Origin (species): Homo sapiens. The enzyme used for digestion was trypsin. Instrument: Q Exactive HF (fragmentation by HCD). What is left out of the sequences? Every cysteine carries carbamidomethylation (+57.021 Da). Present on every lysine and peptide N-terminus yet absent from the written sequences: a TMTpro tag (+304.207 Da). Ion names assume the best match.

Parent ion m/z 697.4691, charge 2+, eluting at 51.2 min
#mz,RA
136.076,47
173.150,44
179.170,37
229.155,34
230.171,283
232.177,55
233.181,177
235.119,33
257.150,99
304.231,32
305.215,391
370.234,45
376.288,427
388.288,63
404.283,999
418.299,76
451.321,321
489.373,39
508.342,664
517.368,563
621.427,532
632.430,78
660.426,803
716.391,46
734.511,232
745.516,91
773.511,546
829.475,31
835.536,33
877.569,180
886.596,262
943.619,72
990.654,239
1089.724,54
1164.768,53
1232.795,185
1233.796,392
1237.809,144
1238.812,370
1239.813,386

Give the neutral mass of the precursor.
In daltons, 1392.924, from (m/z − 1.00728) × 2.

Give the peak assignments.
y1 451.321
y2 508.342
y3 621.427
y4 734.511
y5 877.569
y6 990.654
b1 404.283
b2 517.368
b3 660.426
b4 773.511
b5 886.596
b6 943.619
a1 376.288
a2 489.373
a3 632.430
a4 745.516
int LE(+14.02)-CO 229.155
int LE(+14.02) 257.150
int LE(+14.02)I 370.234
intact tag 305.215

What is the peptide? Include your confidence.
VLE(+14.02)ILGK - 90%

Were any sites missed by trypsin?
Zero.

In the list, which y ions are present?
y1, y2, y3, y4, y5 and y6.

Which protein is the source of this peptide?
Nicotinamide phosphoribosyltransferase (NAMPT, P43490), residues 324 to 330.